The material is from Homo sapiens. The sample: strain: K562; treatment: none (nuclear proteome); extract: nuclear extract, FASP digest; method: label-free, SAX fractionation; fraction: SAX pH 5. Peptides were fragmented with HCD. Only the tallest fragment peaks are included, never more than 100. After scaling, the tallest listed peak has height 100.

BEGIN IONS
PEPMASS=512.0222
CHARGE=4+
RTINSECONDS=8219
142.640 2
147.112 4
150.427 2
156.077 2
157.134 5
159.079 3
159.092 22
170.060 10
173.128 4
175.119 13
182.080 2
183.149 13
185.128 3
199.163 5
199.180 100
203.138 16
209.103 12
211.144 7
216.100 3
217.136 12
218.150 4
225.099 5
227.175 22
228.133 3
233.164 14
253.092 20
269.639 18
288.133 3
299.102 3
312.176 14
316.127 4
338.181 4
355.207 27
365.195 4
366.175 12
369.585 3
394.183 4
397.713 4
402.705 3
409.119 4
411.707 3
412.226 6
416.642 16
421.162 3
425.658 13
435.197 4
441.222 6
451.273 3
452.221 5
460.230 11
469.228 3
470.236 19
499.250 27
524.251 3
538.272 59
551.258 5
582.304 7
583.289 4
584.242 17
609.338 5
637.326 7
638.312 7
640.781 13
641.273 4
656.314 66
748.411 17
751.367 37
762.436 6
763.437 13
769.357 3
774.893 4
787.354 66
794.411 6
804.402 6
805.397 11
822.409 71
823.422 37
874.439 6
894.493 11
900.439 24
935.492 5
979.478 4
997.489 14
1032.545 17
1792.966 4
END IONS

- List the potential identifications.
  LIASIDHLNAPLMWDHAK
Match confidence: very strong
Close rivals: none in contention

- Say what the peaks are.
  y1	147.112
y2	218.150
y3	355.207
y4	470.236
y5	656.314
y6	787.354
y6++	394.183
y7	900.439
y8	997.489
y8++	499.250
y15++	874.439
y15+++	583.289
b2	227.175
y3-NH3	338.181
y4-H2O	452.221
y5-H2O	638.312
y8-H2O	979.478
y14-NH3++	822.409
a2	199.180
IA-CO internal	157.134
PL-CO internal	183.149
IA internal	185.128
HA internal	209.103
PL internal	211.144
DH-CO internal	225.099
LN internal	228.133
DH internal	253.092
HLN internal	365.195
IDH internal	366.175
imm. W	159.092

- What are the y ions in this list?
  y1, y2, y3, y4, y5, y6, y7, y8 and y15.

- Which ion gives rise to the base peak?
  mz=199.180; ion=a2; description=the first 2 residues (LI), charge 1+, minus CO